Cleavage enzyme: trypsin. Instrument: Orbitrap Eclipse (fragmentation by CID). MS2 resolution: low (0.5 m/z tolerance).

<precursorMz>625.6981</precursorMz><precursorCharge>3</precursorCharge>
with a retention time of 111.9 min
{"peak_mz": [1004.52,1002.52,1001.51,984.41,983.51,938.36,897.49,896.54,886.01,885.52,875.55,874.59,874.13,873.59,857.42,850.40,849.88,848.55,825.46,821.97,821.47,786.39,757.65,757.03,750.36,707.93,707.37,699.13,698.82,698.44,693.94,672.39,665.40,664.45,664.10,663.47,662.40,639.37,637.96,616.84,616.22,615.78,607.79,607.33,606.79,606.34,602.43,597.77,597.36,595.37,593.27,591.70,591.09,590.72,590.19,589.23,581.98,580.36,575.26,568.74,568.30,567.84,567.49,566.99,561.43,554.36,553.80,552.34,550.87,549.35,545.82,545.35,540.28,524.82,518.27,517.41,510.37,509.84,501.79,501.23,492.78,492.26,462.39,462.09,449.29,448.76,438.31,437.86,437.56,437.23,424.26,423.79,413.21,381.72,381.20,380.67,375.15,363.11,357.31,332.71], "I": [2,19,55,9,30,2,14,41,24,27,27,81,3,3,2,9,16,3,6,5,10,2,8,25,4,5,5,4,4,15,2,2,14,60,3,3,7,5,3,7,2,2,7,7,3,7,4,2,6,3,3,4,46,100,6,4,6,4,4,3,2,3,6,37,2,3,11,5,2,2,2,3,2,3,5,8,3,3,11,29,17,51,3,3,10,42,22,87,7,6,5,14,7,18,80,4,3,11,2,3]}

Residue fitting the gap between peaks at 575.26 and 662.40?
The gap comes to 87.14. The residue that fits is serine (S), residue mass 87.03.

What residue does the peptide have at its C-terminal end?
The residue is serine (S).

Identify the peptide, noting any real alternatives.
{"[+304.2071]-LVFPIPELSIVEGAS": "99%"}

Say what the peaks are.
y4: 363.11
y6 +IV: 575.26
y7 +S: 662.40
y10 +PEL: 1001.51
b2 +[+304.2071]-LV: 517.41
b3 +F: 664.45
b5 +PI: 874.59
b11^2: 757.03
b12^2 +E: 821.47
b13^2 +G: 849.88
b14^2 +A: 885.52
b10-H2O^2: 698.44
y7 M+1: 663.47
b3 M+1: 665.40
b5 M+1: 875.55
y10 M+1: 1002.52

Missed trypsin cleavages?
No missed sites.